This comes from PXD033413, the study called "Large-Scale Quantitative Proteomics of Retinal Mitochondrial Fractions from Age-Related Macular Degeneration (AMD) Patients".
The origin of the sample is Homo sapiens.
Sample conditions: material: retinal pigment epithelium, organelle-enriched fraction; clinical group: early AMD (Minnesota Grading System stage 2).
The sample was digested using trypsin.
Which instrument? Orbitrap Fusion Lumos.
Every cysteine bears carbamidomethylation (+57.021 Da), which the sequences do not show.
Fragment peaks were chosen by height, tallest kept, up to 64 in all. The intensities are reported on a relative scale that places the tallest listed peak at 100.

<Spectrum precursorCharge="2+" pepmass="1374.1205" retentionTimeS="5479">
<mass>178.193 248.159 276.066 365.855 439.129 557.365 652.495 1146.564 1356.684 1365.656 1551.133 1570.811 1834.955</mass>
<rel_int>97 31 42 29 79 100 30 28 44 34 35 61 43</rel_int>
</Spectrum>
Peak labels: y2 (248.159), b2 (276.066), b3 (439.129), y5 (557.365), y20-NH3++ (1146.564), y14 (1570.811), y16 (1834.955)
Rank 1: CDYMDEVTYGELEKEEAQPIVTK (prob. 90%)
Formula: C118H183N27O44S2; Calculated mass: 2746.2354 Da; Precursor error: -3.2 ppm; Matched intensity: 59%; Protein: Heterogeneous nuclear ribonucleoprotein U-like protein 2 (HNRNPUL2, Q1KMD3); Protein positions: 602-624